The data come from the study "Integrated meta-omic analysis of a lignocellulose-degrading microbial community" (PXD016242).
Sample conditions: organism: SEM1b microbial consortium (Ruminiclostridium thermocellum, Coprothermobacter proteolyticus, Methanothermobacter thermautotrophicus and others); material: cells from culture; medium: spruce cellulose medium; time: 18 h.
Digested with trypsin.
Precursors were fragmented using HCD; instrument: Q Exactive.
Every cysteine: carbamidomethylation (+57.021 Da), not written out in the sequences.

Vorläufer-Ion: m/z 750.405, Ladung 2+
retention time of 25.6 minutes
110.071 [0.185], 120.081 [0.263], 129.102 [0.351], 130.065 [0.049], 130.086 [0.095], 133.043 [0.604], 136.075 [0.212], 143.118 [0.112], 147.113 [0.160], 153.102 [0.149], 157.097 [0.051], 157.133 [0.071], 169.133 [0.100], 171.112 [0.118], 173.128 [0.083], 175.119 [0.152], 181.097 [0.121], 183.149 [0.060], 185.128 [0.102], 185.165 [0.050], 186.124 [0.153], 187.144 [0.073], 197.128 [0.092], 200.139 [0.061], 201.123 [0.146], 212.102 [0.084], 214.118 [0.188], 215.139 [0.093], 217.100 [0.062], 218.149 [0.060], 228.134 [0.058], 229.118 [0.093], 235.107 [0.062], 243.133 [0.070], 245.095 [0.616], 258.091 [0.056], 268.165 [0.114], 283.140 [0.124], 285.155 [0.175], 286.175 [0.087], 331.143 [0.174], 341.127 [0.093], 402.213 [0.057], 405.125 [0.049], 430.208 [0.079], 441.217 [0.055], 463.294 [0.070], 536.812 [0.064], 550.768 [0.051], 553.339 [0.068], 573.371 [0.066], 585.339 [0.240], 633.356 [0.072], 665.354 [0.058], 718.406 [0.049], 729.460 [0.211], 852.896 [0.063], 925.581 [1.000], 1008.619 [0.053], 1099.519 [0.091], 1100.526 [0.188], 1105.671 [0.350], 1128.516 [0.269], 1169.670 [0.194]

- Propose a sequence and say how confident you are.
  VACPM[Oxidation]PVGVALLTR [0.99]

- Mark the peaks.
  y1 175.119
y5 573.371
y7 729.460
y9 925.581
y9++ 463.294
y10++ 536.812
y11 1169.670
y11++ 585.339
y12++ 665.354
b2 171.112
b3 331.143
y10-CH4SO 1008.619
y11-CH4SO 1105.671
y11-CH4SO++ 553.339
y12-CH4SO++ 633.356
b2-H2O 153.102
a2 143.118
parent-CH4SO++ 718.406
internal-GVA 228.134
internal-CPM[Oxidation] 405.125
internal-PM[Oxidation]PV 441.217
immonium C(cam) 133.043